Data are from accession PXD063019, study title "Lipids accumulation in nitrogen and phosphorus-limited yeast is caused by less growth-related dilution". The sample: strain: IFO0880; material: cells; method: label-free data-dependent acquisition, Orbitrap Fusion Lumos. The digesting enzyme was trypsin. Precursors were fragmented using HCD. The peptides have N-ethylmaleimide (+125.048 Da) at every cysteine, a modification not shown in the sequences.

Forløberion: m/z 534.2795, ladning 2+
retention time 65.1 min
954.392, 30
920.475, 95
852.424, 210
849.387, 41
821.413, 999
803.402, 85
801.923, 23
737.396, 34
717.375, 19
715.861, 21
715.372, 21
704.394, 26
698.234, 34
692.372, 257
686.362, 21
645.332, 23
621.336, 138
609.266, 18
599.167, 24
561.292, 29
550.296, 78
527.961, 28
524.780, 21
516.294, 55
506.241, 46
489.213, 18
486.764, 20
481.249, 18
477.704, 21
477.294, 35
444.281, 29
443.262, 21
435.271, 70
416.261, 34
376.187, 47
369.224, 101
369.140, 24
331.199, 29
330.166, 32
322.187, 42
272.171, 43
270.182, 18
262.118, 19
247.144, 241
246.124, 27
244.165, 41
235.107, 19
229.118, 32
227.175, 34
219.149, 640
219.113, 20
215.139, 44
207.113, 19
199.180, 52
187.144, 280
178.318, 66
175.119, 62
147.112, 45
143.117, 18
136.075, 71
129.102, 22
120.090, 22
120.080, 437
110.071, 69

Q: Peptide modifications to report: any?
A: No, none to report.

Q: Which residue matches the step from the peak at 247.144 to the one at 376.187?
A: Gap: 129.043 | Match: glutamate (E) | Residue mass: 129.043

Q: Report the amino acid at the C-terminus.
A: That is arginine (R).

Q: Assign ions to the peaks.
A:
y1 175.119
y2 322.187
y3 435.271
y4 550.296
y5 621.336
y6 692.372
y7 821.413
y8 920.475
b2 247.144
b3 376.187
y7-H2O 803.402
a2 219.149
int(VE) 229.118
imm. F 120.080

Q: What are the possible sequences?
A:
- FVEAADIFR | very strong, 99%
Probably mixed in: TIDFFGAAPK, 2+, precursor 533.78. Ions: y1 147.112, b2 215.139, y2 244.165, b3 330.166, y5 443.262, y7 737.396, y8 852.424